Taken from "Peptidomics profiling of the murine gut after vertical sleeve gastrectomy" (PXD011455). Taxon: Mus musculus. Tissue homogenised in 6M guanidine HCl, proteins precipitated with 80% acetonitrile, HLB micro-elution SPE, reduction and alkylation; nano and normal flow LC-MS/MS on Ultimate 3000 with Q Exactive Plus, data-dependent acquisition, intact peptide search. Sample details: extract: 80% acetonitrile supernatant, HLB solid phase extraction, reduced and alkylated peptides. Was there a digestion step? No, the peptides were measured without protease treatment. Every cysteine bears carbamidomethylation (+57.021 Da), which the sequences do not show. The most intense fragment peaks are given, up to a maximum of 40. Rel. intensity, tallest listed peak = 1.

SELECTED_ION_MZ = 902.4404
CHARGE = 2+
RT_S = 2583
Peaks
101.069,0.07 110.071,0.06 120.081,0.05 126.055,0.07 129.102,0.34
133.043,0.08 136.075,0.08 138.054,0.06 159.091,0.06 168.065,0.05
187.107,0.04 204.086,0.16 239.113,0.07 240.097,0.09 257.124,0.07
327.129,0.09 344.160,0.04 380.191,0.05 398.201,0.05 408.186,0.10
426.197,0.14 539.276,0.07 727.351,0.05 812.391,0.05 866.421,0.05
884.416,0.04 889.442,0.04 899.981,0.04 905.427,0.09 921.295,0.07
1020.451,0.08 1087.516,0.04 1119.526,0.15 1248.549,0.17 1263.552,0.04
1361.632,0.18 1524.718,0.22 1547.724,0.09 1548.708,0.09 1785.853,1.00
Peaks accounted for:
* 101.069 = a1
* 187.107 = SV internal
* 239.113 = b2-H2O
* 240.097 = b2-NH3
* 257.124 = b2
* 327.129 = b3-NH3
* 344.160 = b3
* 380.191 = y8-NH3^2
* 426.197 = b4-NH3
* 539.276 = b5-NH3
* 727.351 = b13-H2O^2
* 812.391 = b15-H2O^2
* 905.427 = y9
* 1020.451 = y10
* 1119.526 = y11
* 1248.549 = y12
* 1361.632 = y13
* 1524.718 = b14-H2O
* 1547.724 = y15
Top hit: QQSVLEVDERGTEAVSG (probable)
PTMs: none | Formula: C73H122N22O31 | Calculated monoisotopic mass: 1802.8646 Da | Error: +0.9 ppm | Matched intensity: 41% | Backbone bonds with an ion: 7 of 16 | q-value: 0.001 | Protein match: Protein Z-dependent protease inhibitor (Serpina10, Q8R121) | Species: Mus musculus | Observed mass: 1802.866 Da